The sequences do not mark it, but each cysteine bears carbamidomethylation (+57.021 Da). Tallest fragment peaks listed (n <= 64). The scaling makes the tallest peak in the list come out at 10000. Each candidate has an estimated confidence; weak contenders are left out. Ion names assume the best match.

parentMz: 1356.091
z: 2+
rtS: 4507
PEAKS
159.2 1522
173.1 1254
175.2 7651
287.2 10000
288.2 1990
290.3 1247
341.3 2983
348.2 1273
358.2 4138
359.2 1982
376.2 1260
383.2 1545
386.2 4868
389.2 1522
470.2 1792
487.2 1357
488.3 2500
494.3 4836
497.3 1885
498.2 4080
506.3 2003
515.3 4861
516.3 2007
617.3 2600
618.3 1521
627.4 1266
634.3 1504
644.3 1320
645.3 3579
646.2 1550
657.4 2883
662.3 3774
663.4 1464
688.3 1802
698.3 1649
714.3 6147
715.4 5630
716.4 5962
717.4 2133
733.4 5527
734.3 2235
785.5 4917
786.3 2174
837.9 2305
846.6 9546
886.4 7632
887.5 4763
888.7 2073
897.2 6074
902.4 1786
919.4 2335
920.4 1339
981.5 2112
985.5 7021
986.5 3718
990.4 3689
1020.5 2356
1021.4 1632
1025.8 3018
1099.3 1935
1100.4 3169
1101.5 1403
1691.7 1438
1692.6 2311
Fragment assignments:
y1 175.2
y2 290.3
y4 494.3
y5 657.4
y6 714.3
y7 785.5
y8 886.4
y9 985.5
y10 1100.4
y15 1691.7
y15++ 846.6
y16++ 897.2
y18++ 1025.8
b2 173.1
b3 287.2
b4 386.2
b5 515.3
b6 662.3
b7 733.4
b8 919.4
b9 1020.5
b5-H2O 497.3
b5-NH3 498.2
b6-H2O 644.3
b6-NH3 645.3
b7-NH3 716.4
b8-NH3 902.4
a4 358.2
a5 487.2
a6 634.3
y19++ or b10-H2O 1099.3
Imm-W 159.2
b5 isotope 516.3
b6-NH3 isotope 646.2
b6 isotope 663.4
b7-NH3 isotope 717.4
b7 isotope 734.3
y7 isotope 786.3
y8 isotope 887.5
b8 isotope 920.4
y9 isotope 986.5
b9 isotope 1021.4
y10 isotope 1101.5
Assignment: DGNVEFAWTPNENHDVTAGYGFDR (0.99)
PTMs: none | Chemical formula: C119H163N33O41 | Neutral mass: 2710.167 Da

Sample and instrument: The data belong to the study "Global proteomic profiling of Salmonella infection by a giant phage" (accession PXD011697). Sample details: organism: Salmonella enterica serovar Typhimurium; material: cells; medium: M9CA medium with glucose. Enzymatic digestion was performed using trypsin. Instrument: Orbitrap Fusion Lumos. Low-resolution MS/MS; allow 0.5 m/z on fragment masses.